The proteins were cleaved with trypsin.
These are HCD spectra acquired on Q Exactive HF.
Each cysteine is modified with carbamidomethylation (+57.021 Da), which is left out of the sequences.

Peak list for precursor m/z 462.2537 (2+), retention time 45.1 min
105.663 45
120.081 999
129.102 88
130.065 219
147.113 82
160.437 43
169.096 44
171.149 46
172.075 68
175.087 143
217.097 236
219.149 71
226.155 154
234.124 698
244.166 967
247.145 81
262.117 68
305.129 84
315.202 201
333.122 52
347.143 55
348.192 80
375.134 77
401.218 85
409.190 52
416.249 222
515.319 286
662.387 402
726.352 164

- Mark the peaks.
  120.081 imm(F) | 129.102 y1-H2O | 147.113 y1 | 169.096 int AP | 219.149 int FV-CO | 226.155 y2-H2O | 234.124 a2 | 244.166 y2 | 247.145 int FV | 262.117 b2 | 315.202 y3 | 348.192 int FVT | 409.190 b3 | 416.249 y4 | 515.319 y5 | 662.387 y6

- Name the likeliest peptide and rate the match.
  NFFVTAPK
Match confidence: near certain

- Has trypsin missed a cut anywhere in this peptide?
  Zero missed sites.

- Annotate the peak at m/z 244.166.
  The ion observed at m/z 244.166 is y2. It represents the last 2 residues (PK), charge 1+.

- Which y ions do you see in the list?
  y1, y2, y3, y4, y5 and y6.